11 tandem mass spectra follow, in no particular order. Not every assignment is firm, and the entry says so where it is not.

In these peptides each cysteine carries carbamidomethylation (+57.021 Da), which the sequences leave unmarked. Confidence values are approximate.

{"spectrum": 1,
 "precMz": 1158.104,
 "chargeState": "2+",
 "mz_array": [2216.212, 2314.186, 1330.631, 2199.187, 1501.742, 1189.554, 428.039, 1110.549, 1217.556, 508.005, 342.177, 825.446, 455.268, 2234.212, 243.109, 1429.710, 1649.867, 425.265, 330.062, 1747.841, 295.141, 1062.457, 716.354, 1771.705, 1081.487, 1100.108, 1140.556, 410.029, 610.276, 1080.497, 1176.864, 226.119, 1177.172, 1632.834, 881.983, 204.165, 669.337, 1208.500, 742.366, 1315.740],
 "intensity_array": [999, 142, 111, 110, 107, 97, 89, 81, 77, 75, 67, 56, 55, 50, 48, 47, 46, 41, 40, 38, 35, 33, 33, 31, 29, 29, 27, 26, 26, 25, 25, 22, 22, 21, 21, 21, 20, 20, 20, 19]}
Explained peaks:
  425.265 y_3
  669.337 y_5
  1747.841 y_14
  243.109 b_2
  342.177 b_3
  455.268 b_4
  1140.556 y_9-H2O
  1649.867 y_14-H3PO4
  825.446 y_14-H3PO4 2+
  881.983 y_15-H3PO4 2+
Best match: NQVIIPLVLS[Phospho]PDR[Label:13C(6)]DEDLMR[Label:13C(6)] (0.80)

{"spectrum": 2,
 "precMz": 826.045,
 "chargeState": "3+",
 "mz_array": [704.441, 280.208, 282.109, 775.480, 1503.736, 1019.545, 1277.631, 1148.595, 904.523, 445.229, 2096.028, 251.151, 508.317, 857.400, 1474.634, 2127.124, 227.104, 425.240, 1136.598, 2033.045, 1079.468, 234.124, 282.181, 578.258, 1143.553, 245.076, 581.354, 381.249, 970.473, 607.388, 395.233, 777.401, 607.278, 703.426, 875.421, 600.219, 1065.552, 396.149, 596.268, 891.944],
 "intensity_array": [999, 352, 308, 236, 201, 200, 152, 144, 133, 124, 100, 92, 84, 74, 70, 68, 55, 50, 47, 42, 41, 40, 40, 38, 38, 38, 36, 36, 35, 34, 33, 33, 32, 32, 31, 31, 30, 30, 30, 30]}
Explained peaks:
  280.208 y_2
  395.233 y_3
  508.317 y_4
  607.388 y_5
  704.441 y_6
  775.480 y_7
  904.523 y_8
  1019.545 y_9
  1148.595 y_10
  1277.631 y_11
  1503.736 y_13
  891.944 y_15 2+
  2033.045 y_18-CH4SO
  282.109 b_3-H3PO4
  396.149 b_4-H3PO4
  596.268 b_6-H3PO4
  875.421 b_8-H3PO4
  1474.634 b_13-H3PO4
  227.104 int(PE)
  245.076 int(ED)
  381.249 int(APVL)
  425.240 int(PVLD)
  600.219 int(PEEED)
Best match: S[Phospho]PDNSIK[Label:2H(4)]M[Oxidation]PEEEDEAPVLDVR[Label:13C(6)] (0.95)
Elemental formula: C93[13C]6H157[2H]4N26O43PS
Protein: REST corepressor 1 (RCOR1, Q9UKL0)
Protein positions: 460-480

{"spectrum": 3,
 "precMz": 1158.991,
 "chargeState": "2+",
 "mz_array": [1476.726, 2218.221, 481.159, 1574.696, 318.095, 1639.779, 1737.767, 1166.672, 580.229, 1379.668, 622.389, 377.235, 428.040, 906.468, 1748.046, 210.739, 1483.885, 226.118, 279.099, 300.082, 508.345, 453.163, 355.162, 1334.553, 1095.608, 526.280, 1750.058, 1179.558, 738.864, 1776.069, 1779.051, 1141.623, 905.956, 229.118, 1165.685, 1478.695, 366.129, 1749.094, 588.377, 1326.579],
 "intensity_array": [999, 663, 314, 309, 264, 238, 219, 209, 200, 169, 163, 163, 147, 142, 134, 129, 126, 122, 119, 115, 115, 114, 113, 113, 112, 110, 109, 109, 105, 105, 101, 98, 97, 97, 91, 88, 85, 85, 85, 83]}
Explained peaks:
  508.345 y_4
  622.389 y_5
  1574.696 y_13
  1737.767 y_14
  318.095 b_3
  481.159 b_4
  580.229 b_5
  1179.558 y_10-H3PO4
  1379.668 y_12-H3PO4
  1476.726 y_13-H3PO4
  738.864 y_13-H3PO4 2+
  1639.779 y_14-H3PO4
  300.082 b_3-H2O
  453.163 a_4
  279.099 int(DY)
  366.129 int(SDY)
Best match: DSDYVYPSLES[Phospho]DEDNPIFK[Label:2H(4)] (0.80); or DSDYVYPS[Phospho]LESDEDNPIFK[Label:2H(4)] (0.10)
The fragments leave the site open.
Protein: Lysine-specific demethylase PHF2 (PHF2, O75151)
Protein positions: 872-890

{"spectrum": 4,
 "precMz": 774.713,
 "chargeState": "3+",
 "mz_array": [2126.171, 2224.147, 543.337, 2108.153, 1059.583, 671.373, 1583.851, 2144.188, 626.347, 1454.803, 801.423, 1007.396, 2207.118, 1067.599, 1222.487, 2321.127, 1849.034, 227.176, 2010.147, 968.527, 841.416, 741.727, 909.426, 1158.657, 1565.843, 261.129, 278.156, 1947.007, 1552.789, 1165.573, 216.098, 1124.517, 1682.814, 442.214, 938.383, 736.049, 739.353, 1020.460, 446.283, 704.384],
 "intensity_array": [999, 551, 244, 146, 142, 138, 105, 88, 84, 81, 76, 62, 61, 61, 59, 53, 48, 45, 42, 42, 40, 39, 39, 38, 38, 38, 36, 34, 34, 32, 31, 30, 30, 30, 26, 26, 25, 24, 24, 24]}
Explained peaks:
  446.283 y_4
  543.337 y_5
  801.423 y_7
  2207.118 y_19
  278.156 b_2
  1165.573 b_10
  1059.583 y_10-H3PO4
  1158.657 y_11-H3PO4
  1947.007 y_18-H3PO4
  261.129 b_2-NH3
  968.527 b_9-H3PO4
  1067.599 b_10-H3PO4
  1552.789 b_14-H3PO4
Best match: DR[Label:13C(6)]PVS[Phospho]QPSLVGS[Phospho]K[Label:2H(4)]EEPPPAR[Label:13C(6)] (0.60); or DR[Label:13C(6)]PVSQPS[Phospho]LVGS[Phospho]K[Label:2H(4)]EEPPPAR[Label:13C(6)] (0.25)
The fragments leave the site open.
Protein: Serine/threonine-protein kinase WNK1 (WNK1, Q9H4A3)
Protein positions: 163-182

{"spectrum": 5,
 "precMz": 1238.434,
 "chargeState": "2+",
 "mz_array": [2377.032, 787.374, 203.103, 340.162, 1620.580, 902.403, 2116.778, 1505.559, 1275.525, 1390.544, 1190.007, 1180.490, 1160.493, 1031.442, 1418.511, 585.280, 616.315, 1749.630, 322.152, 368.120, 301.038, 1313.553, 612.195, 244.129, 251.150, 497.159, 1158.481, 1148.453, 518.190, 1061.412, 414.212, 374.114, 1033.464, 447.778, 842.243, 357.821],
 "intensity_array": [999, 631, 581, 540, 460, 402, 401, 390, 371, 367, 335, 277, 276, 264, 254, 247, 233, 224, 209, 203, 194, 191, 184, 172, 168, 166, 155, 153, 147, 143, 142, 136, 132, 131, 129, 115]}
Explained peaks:
  203.103 y_2
  340.162 y_3
  616.315 y_5
  787.374 y_7
  902.403 y_8
  1031.442 y_9
  1160.493 y_10
  1275.525 y_11
  1390.544 y_12
  1505.559 y_13
  1620.580 y_14
  1749.630 y_15
  244.129 b_3
  322.152 y_3-H2O
  251.150 int(LH)
  414.212 int(YLH)
Best match: SGVS[Phospho]SDNEDDDDEEDGNYLHPS (0.50); or SGVSS[Phospho]DNEDDDDEEDGNYLHPS (0.45)
The fragments leave the site open.
Protein: Splicing factor, suppressor of white-apricot homolog (SFSWAP, Q12872)
Protein positions: 279-300

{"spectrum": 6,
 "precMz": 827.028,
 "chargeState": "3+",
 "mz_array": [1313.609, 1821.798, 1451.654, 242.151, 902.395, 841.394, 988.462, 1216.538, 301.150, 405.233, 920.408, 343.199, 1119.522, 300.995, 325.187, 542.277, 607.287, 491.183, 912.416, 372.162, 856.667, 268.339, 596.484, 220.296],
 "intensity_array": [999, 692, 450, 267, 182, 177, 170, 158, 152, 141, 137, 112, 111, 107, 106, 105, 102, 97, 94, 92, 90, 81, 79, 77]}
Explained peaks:
  405.233 y_3
  607.287 y_5
  841.394 y_7
  988.462 y_8
  1313.609 y_11
  242.151 b_2
  343.199 b_3
  920.408 y_17-H3PO4 2+
  325.187 b_3-H2O
  301.150 int(QTA)
Best match: LQTAQPEGSSS[Phospho]PPMFSFSDHSR[Label:13C(6)] (0.60); or LQTAQPEGS[Phospho]SSPPMFSFSDHSR[Label:13C(6)] (0.20); or LQTAQPEGSS[Phospho]SPPMFSFSDHSR[Label:13C(6)] (0.10)
The fragments leave the site open.
Protein: Structure-specific endonuclease subunit SLX4 (SLX4, Q8IY92)
Protein positions: 373-394

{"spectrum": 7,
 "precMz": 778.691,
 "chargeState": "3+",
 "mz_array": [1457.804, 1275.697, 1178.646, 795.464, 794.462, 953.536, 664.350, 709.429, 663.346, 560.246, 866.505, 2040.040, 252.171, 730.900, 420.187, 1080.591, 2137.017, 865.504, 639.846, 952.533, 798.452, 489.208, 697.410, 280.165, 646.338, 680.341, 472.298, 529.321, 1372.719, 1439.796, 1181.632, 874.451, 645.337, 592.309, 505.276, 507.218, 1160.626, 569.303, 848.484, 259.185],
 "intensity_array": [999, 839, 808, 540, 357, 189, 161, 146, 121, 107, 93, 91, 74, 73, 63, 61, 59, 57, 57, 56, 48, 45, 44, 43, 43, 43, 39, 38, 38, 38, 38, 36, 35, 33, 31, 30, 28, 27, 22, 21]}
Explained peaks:
  709.429 y_6
Best match: HPEPVPEEGS[Phospho]EDELPPQVHK[Label:2H(4)] (0.30)

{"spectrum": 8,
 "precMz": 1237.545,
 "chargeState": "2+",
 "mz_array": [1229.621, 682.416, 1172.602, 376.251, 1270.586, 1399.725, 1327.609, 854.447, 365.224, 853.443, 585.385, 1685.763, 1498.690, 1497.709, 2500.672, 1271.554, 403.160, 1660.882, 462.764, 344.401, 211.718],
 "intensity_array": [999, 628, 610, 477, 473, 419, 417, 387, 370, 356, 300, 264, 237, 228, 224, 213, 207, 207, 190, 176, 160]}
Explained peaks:
  365.224 y_3
  1270.586 y_12
  1327.609 y_13
  1497.709 y_15
  1685.763 y_17
  403.160 b_3
  1172.602 y_12-H3PO4
  1229.621 y_13-H3PO4
  1399.725 y_15-H3PO4
Best match: DWTWAEGMGLGPPELSGSAS[Phospho]PSR[Label:13C(6)] (0.55); or DWTWAEGMGLGPPELS[Phospho]GSASPSR[Label:13C(6)] (0.20); or DWTWAEGMGLGPPELSGS[Phospho]ASPSR[Label:13C(6)] (0.10)
The fragments leave the site open.
Protein: Cysteine protease ATG4D (ATG4D, Q86TL0)
Protein positions: 165-187

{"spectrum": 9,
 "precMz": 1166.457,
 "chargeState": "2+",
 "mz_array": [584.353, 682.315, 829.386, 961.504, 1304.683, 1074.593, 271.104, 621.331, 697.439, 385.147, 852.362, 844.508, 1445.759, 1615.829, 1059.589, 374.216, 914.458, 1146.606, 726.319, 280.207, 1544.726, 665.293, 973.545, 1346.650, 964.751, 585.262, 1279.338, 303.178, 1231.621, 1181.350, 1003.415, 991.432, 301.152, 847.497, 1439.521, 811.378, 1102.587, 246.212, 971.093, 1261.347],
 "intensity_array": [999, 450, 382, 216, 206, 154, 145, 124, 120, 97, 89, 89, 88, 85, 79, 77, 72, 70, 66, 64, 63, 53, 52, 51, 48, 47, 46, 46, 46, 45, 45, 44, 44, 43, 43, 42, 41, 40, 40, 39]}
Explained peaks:
  303.178 y_2
  374.216 y_3
  584.353 y_5
  697.439 y_6
  844.508 y_7
  973.545 y_8
  1102.587 y_9
  1231.621 y_10
  1346.650 y_11
  1544.726 y_13-H3PO4
Best match: LLS[Phospho]S[Phospho]ES[Phospho]EDEEEFIPLAQR (0.90)
Elemental formula: C90H145N22O44P3
Protein: Structure-specific endonuclease subunit EME1 (EME1, Q96AY2)
Protein positions: 82-99

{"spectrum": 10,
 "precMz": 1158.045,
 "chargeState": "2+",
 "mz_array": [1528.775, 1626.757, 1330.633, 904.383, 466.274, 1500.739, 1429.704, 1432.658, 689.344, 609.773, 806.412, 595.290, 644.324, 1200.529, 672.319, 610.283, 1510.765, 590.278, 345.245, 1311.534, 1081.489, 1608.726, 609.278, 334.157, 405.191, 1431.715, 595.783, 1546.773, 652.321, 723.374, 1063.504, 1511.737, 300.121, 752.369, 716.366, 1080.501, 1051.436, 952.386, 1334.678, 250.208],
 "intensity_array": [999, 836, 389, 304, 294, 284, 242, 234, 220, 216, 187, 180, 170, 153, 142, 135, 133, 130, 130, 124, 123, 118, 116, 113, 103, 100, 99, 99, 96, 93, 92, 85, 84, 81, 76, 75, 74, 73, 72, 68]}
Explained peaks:
  466.274 y_4
  904.383 y_8
  1432.658 y_13
  1626.757 y_15
  334.157 b_2
  405.191 b_3
  590.278 b_5
  689.344 b_6
  806.412 y_8-H3PO4
  1334.678 y_13-H3PO4
  1431.715 y_14-H3PO4
  716.366 y_14-H3PO4 2+
  1528.775 y_15-H3PO4
  1608.726 y_15-H2O
  672.319 b_6-NH3
Best match: FWAANVPPSEALQPSSS[Phospho]PSTR[Label:13C(6)] (0.65); or FWAANVPPSEALQPS[Phospho]SSPSTR[Label:13C(6)] (0.10); or FWAANVPPSEALQPSS[Phospho]SPSTR[Label:13C(6)] (0.10)
The fragments leave the site open.
Protein: Arf-GAP with Rho-GAP domain, ANK repeat and PH domain-containing protein 1 (ARAP1, Q96P48)
Protein positions: 616-636

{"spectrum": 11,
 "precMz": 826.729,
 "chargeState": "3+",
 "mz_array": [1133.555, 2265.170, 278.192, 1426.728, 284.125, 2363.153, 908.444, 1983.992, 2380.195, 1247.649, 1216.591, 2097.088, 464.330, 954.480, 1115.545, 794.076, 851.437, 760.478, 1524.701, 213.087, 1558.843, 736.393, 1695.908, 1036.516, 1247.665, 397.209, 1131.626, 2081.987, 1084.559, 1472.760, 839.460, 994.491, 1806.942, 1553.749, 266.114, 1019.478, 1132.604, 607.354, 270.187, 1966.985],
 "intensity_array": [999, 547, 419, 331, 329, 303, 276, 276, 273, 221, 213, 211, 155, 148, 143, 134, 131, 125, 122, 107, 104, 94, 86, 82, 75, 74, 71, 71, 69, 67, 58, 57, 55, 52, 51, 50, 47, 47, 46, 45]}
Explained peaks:
  278.192 y_2
  607.354 y_5
  736.393 y_6
  908.444 y_8
  1133.555 y_10
  1524.701 y_13
  2081.987 y_17
  2363.153 y_20
  213.087 b_2
  284.125 b_3
  397.209 b_4
  954.480 b_8
  1019.478 y_9-NH3
  1115.545 y_10-H2O
  1216.591 y_11-H3PO4
  1426.728 y_13-H3PO4
  1558.843 y_14-H3PO4
  1695.908 y_15-H3PO4
  1983.992 y_17-H3PO4
  2097.088 y_18-H3PO4
  1084.559 y_19-H3PO4 2+
  2265.170 y_20-H3PO4
  266.114 b_3-H2O
  1247.649 b_11-H3PO4
  1472.760 b_13-H3PO4
  794.076 precursor-H3PO4 3+
  270.187 int(HK[Label:2H(4)])
Best match: DPALCQHK[Label:2H(4)]PLT[Phospho]PQGDELSEPR[Label:13C(6)] (0.99)
Elemental formula: C95[13C]6H159[2H]4N30O38PS
Protein: Ubiquitin carboxyl-terminal hydrolase 32 (USP32, Q8NFA0)
Protein positions: 1316-1336

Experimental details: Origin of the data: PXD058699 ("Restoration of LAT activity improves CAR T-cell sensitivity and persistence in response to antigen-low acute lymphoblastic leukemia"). Source species: Homo sapiens. Proteins were digested with trypsin. Measurements were performed with Q Exactive HF-X as the instrument. Processing: isotope clusters collapsed and converted to charge 1; other peaks left as measured.